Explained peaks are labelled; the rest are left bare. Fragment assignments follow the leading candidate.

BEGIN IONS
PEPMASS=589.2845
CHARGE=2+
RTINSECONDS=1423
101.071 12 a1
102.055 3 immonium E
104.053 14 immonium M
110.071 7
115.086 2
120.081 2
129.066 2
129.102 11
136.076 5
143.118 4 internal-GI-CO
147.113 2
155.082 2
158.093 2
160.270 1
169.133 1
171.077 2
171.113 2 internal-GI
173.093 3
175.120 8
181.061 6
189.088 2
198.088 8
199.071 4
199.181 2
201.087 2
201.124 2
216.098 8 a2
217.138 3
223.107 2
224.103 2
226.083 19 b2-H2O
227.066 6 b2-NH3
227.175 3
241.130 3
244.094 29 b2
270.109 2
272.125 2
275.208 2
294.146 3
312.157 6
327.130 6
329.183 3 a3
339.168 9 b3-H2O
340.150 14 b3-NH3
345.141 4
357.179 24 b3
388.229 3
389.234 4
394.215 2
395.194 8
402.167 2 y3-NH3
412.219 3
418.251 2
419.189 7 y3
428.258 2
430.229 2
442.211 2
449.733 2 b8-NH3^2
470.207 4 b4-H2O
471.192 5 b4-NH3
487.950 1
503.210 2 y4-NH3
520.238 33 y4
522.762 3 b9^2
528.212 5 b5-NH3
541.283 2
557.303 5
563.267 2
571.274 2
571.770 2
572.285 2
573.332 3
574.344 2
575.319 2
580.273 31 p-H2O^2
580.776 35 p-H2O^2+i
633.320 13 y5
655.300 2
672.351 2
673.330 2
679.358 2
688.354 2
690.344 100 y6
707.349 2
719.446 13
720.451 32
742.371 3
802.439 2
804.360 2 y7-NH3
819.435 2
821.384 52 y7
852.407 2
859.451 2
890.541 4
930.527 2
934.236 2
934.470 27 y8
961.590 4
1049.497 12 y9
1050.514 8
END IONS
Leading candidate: QDLMGITRED - almost certain
Mass error: +8.5 ppm; Bonds covered: 8 of 9; Measured neutral mass: 1176.554 Da; Peptide ends: one end was not made by the enzyme; Order not shown by the fragments: R8-E9

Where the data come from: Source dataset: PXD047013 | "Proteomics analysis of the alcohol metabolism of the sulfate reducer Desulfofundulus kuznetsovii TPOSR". The sample under study is from Desulfofundulus sp. TPOSR. Proteolysis was carried out with trypsin. The measurements used Orbitrap Exploris 480 as the mass spectrometer and HCD for fragmentation.